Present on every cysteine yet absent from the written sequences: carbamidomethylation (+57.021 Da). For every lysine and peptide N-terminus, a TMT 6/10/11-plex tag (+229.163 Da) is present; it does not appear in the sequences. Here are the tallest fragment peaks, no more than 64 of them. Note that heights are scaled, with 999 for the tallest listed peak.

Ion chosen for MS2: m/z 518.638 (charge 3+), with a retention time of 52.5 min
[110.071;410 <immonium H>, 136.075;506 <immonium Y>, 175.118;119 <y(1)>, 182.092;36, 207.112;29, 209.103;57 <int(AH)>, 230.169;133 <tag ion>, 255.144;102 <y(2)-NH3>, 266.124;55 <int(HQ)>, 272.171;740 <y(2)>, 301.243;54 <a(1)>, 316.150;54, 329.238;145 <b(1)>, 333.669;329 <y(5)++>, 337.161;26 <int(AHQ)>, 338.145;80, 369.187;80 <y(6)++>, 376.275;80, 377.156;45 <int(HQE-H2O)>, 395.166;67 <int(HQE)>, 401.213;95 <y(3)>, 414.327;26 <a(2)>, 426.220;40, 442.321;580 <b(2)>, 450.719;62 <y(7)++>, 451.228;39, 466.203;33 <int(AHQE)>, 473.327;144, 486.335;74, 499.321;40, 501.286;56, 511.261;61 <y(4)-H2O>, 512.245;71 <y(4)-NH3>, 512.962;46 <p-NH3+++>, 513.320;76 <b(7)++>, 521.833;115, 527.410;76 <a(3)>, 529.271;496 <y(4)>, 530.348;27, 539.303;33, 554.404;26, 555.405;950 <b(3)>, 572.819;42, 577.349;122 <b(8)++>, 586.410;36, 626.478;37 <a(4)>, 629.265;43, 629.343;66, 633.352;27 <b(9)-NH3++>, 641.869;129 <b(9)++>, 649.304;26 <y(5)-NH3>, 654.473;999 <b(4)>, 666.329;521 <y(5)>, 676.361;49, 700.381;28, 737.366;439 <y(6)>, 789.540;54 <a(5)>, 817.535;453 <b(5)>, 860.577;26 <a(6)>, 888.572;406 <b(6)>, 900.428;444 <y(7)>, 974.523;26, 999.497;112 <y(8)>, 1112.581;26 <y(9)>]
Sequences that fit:
#1 VLIVYAHQEPR [0.99]
Share of listed intensity explained: 89%; Bond coverage: 10 of 10; Protein's organism: Felis catus; Precursor neutral mass: 1552.892 Da; Stretches of unproven order: none

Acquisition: The sample was sourced from Felis catus. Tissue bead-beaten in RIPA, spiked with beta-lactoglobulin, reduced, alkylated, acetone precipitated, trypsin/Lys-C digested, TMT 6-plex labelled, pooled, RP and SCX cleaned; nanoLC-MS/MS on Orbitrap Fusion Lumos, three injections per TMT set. Conditions of this sample: material: kidney cortex. The enzyme used for digestion was trypsin. MS instrument: Orbitrap Fusion Lumos.